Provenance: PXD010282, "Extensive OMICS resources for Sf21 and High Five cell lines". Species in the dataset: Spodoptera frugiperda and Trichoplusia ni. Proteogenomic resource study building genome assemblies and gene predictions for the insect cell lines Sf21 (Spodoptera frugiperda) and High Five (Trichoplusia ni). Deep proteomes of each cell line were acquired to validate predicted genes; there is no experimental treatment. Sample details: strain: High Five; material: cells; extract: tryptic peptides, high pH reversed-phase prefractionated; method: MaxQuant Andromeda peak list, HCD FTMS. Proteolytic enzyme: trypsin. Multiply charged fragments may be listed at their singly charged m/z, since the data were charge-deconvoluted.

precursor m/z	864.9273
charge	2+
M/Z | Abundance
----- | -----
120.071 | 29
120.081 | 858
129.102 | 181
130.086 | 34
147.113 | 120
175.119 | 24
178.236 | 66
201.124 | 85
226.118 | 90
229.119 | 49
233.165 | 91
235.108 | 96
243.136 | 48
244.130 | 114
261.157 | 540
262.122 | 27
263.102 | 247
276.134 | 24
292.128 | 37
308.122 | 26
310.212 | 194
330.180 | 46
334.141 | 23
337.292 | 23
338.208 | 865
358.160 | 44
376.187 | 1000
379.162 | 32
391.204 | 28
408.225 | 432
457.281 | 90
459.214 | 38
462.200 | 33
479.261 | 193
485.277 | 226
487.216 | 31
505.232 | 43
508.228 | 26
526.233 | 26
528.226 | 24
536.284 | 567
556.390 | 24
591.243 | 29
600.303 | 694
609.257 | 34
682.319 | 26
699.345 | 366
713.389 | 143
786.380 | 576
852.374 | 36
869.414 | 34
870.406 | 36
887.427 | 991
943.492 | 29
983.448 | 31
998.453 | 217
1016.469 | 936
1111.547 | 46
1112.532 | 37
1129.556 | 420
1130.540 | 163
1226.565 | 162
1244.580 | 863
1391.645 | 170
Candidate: [Gln->pyro-Glu]-QLLFDLETSYGAFNK
Probability: 99%
Lower-ranked matches: -
Modified residues: cyclisation to pyroglutamate on the N-terminus
Molecular formula: C81H117N17O25
Error: -0.3 ppm
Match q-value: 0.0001
Precursor neutral mass: 1727.840 Da
Order not fixed by the main ion series: Q1-L3
Peak identities: Imm-F at 120.081, y1-H2O at 129.102, y1-NH3 at 130.086, y1 at 147.113, DL-CO internal at 201.124, DL internal at 229.119, FD-CO internal at 235.108, LE internal at 243.136, y2-NH3 at 244.130, y2 at 261.157, FD internal at 263.102, GAF internal at 276.134, YGA internal at 292.128, SYG internal at 308.122, a3 at 310.212, b3 at 338.208, DLE internal at 358.160, LFD internal at 376.187, SYGA internal at 379.162, y3 at 408.225, a4 at 457.281, y4 at 479.261, b4 at 485.277, FDLE internal at 505.232, y5 at 536.284, b5 at 600.303, y6-NH3 at 682.319, y6 at 699.345, b6 at 713.389, y7 at 786.380, y8-H2O at 869.414, y8-NH3 at 870.406, y8 at 887.427, y9-H2O at 998.453, y9 at 1016.469, y10-H2O at 1111.547, y10-NH3 at 1112.532, y10 at 1129.556, y11-H2O at 1226.565, y11 at 1244.580, y12 at 1391.645